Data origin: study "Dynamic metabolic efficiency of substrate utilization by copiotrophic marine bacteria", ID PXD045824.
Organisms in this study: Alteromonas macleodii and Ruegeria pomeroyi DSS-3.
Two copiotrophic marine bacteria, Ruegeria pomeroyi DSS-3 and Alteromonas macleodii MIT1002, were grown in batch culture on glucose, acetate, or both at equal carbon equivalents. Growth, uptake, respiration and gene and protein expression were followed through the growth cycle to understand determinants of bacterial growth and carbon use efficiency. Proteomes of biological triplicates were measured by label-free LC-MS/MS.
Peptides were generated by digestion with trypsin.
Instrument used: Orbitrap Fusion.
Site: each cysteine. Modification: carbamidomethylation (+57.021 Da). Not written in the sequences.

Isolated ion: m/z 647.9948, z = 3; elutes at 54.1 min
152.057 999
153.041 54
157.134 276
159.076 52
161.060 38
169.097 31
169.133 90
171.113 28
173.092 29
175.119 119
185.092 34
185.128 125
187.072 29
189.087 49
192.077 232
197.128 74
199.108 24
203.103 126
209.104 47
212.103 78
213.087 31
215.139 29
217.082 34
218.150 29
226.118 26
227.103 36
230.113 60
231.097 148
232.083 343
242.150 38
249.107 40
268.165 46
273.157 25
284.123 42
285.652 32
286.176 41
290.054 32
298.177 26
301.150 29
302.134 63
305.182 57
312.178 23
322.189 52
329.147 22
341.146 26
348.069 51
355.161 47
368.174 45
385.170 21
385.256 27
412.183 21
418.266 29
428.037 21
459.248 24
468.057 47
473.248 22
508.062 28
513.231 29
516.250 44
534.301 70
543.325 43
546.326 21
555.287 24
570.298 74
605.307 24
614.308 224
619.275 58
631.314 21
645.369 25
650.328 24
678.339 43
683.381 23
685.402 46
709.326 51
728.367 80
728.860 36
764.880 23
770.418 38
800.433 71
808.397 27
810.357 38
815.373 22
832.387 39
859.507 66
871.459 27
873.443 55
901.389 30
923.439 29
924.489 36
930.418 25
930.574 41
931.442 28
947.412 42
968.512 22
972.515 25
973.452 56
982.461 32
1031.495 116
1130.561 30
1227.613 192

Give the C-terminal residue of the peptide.
Lysine, written K.

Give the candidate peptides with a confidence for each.
AITEATGAPVTCSHQLSAK, very strong, 99%

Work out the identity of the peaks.
157.134	a2
185.128	b2
212.103	internal ATG-H2O
218.150	y2
226.118	internal GAP
230.113	internal ATG
268.165	b3-H2O
284.123	internal TEA-H2O
286.176	b3
298.177	internal PVT
301.150	internal ATGA
302.134	internal TEA
305.182	y3
418.266	y4
516.250	y9^2
546.326	y5
605.307	y11-H2O^2
614.308	y11^2
678.339	y13^2
683.381	y6
728.860	y14^2
770.418	y7
1031.495	y9
1130.561	y10
1227.613	y11

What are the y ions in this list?
y2, y3, y4, y5, y6, y7, y9, y10, y11, y13 and y14.

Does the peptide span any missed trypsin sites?
It has none.

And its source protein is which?
Hydantoinase/oxoprolinase family protein (SPO3739, Q5LM25, Ruegeria pomeroyi), residues 163 to 181.